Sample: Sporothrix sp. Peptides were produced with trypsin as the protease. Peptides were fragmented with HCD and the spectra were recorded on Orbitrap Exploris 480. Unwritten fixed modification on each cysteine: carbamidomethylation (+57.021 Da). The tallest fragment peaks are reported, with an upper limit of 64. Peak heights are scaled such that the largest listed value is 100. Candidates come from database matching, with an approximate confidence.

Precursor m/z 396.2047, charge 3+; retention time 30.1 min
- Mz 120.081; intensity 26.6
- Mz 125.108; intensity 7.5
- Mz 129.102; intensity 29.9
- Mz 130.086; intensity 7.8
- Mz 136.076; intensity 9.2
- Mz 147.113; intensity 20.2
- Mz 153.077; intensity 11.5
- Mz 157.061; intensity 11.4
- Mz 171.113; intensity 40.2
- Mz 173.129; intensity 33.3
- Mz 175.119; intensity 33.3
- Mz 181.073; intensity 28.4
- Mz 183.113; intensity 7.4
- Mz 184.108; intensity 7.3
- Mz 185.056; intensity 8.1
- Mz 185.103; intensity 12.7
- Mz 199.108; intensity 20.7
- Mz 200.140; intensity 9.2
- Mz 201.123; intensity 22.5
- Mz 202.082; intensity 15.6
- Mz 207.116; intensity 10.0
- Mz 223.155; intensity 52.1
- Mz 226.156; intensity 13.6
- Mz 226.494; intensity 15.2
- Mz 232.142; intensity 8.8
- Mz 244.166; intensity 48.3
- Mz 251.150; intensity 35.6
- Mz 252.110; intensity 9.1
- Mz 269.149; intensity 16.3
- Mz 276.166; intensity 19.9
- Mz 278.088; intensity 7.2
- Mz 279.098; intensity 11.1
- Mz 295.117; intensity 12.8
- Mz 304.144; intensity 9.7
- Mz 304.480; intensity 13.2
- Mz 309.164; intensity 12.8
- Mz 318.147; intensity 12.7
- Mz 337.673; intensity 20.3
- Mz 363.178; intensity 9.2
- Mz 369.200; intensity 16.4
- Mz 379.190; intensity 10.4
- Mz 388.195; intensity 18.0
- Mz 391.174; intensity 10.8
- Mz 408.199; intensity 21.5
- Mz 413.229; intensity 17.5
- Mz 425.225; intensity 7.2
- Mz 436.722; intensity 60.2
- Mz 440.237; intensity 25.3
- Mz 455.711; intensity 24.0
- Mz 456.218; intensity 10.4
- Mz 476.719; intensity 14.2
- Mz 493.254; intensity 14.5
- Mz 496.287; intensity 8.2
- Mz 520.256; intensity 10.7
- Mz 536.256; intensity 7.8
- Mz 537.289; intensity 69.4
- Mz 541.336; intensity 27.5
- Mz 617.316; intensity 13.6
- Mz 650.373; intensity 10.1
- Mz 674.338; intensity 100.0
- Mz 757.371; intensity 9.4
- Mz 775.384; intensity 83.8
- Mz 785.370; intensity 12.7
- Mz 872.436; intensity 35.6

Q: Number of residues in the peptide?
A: Residues: 11.

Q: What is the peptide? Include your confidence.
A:
* LSNPTGGFHTR [near certain, 99%]

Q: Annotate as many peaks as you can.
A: 674.34 [y(6)]; 775.38 [y(7)]; 436.72 [y(8)++]; 171.11 [internal PT-CO]; 872.44 [y(8)]; 175.12 [y(1)]; 173.13 [a(2)]; 120.08 [F immonium]; 201.12 [b(2)]; 199.11 [internal PT]; 337.67 [y(6)++]; 276.17 [y(2)]; 388.20 [y(7)++]; 413.23 [y(3)]; 202.08 [internal SN]; 617.32 [y(5)]; 309.16 [y(5)++]; 456.22 [b(9)++]; 379.19 [y(7)-H2O++]; 207.12 [y(3)++]; 757.37 [y(7)-H2O]; 183.11 [b(2)-H2O]

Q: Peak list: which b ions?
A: b2 and b9.

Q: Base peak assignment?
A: m/z 674.338: y(6), the last 6 residues (GGFHTR), charge 1+.

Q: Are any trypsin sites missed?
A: No missed sites.

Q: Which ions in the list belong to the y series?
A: y1, y2, y3, y5, y6, y7 and y8.